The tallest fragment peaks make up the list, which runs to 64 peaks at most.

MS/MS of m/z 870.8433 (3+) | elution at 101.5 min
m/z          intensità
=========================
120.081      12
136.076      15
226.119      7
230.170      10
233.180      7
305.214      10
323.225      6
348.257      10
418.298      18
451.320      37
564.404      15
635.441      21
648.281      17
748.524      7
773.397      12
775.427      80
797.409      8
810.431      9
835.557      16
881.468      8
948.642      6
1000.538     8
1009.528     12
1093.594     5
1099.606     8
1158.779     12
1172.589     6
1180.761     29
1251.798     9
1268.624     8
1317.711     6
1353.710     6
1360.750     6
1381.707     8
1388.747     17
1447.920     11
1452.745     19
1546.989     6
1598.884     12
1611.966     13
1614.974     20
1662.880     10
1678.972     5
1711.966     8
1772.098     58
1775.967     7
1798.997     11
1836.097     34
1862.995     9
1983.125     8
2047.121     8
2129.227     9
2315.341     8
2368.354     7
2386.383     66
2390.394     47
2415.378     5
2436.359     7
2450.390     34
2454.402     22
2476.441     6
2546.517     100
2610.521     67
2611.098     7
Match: no reliable match
Observed mass: 2609.508 Da

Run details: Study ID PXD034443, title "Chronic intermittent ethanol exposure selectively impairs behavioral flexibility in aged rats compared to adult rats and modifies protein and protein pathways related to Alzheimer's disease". organism=Rattus norvegicus. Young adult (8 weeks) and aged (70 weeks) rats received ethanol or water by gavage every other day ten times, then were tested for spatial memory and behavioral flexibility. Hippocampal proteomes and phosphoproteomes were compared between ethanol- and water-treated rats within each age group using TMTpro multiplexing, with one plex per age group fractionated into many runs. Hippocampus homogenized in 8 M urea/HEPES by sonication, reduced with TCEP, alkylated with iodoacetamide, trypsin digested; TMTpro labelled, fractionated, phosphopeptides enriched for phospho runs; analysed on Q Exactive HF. Digest: trypsin. The mass spectrometer used for acquisition was Q Exactive HF.